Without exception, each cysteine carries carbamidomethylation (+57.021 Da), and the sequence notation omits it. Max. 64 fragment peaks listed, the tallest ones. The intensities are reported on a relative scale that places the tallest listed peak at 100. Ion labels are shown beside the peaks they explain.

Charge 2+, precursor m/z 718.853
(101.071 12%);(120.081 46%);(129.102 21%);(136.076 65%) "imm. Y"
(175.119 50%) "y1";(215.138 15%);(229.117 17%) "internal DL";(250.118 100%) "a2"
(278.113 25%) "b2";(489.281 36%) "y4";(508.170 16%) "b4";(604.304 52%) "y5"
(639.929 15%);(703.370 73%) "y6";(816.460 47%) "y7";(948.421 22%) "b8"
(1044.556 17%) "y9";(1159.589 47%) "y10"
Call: NYDDLLVDSNLR [very high]
Modified residues: none; Calculated monoisotopic mass: 1435.6943 Da; Explained intensity: 84%; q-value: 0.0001; Observed mass: 1435.691 Da

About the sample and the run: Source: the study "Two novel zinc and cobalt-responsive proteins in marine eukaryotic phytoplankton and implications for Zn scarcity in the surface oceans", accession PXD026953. The sample: organism: Thalassiosira pseudonana; strain: CCMP1335; material: whole cells; treatment: zinc added (no cobalt); time: log phase; medium: EDTA-buffered trace metal seawater medium. Digestion was done with trypsin. The mass spectrometer used for acquisition was Q Exactive.